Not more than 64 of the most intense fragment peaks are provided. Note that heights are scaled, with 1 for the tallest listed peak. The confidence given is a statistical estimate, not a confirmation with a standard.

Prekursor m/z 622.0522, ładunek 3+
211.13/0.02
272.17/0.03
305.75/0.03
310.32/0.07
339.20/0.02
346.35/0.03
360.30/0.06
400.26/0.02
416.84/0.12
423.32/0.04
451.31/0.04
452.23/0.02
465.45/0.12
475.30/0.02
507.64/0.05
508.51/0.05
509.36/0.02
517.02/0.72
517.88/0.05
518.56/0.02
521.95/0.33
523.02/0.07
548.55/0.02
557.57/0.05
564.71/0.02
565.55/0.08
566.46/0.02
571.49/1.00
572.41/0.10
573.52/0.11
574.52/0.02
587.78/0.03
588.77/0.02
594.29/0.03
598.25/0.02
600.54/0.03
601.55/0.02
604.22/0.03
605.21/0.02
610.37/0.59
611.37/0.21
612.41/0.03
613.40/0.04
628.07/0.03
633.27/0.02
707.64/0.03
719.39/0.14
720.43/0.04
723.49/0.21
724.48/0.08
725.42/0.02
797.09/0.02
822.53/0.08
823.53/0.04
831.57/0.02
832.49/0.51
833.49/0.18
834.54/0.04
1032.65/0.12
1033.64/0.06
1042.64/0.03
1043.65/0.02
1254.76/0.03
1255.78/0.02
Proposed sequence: [+304.2071]-M[+15.9949]APVLPLVLPLQPR
Est. probability: 0.99
Calculated monoisotopic mass: 1863.1341 Da
Mass error: +0.4 ppm
Matched intensity: 79%
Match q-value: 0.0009
Observed mass: 1863.135 Da
Order not fixed by the main ion series: M1-V4, P10-L11, P13-R14
Fragment annotation: 272.17 (y2), 305.75 (y5^2), 400.26 (y3), 416.84 (b5^2), 465.45 (b6^2), 517.02 (y9^2), 521.95 (b7^2), 571.49 (b8^2), 573.52 (y10^2), 610.37 (y5), 611.37 (y5 13C), 628.07 (b9^2), 719.39 (b4), 720.43 (b4 13C), 723.49 (y6), 724.48 (y6 13C), 797.09 (b12^2), 822.53 (y7), 823.53 (y7 13C), 832.49 (b5), 833.49 (b5 13C), 1032.65 (y9), 1033.64 (y9 13C), 1042.64 (b7), 1043.65 (b7 13C), 1254.76 (b9), 1255.78 (b9 13C)

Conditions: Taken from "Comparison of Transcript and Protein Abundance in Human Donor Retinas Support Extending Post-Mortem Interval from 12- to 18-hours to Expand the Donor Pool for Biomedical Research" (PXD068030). The sample was sourced from Homo sapiens. Experimental condition: material: retina (macular punch inferior to fovea); mixed in multiplex: post-mortem interval 12 h and 18 h, 7 donors; fraction: high pH fraction 33% acetonitrile. Digestion: trypsin. Data were collected with CID fragmentation on Orbitrap Eclipse. Fragment tolerance: 0.5 m/z.